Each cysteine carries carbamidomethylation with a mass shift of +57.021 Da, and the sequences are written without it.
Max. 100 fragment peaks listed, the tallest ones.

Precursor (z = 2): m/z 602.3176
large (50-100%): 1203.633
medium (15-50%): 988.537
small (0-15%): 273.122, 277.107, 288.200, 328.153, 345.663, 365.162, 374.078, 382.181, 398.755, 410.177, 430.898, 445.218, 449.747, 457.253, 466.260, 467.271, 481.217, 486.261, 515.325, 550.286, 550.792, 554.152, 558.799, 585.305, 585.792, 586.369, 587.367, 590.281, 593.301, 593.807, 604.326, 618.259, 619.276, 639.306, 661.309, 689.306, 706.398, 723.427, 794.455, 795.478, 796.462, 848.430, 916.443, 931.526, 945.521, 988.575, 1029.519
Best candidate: SQGHAHALNLR
Conf.: 0.99
Mods: none
Explained intensity: 80%
Bonds covered: 9 of 10
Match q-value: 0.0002
Source protein: Ketol-acid reductoisomerase (NADP(+)) (ilvC, B8GXW2)
Location: 26-36
Protein's organism: Caulobacter vibrioides
Measured neutral mass: 1202.621 Da
Specificity: one end was not made by the enzyme
Order taken from the database: L8-N9
Fragment ions:
b(3): 273.122
y(2): 288.200
a(4): 382.181
b(4): 410.177
y(8)(2+): 466.260
b(5): 481.217
y(9)-NH3(2+): 486.261
y(4): 515.325
y(10)-NH3(2+): 550.286
y(10)-NH3(2+) M+1: 550.792
y(10)(2+): 558.799
y(5): 586.369
precursor-NH3(2+): 593.807
a(7): 661.309
b(7): 689.306
y(6)-NH3: 706.398
y(6): 723.427
y(7): 794.455
b(9): 916.443
y(8): 931.526
y(9): 988.537
b(10): 1029.519
precursor: 1203.633

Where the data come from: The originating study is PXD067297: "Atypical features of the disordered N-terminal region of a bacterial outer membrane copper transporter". organism=Caulobacter vibrioides NA1000. The sample: strain: NA1000; medium: PYE. The sample was digested using trypsin. Mass spectrometer: timsTOF Pro.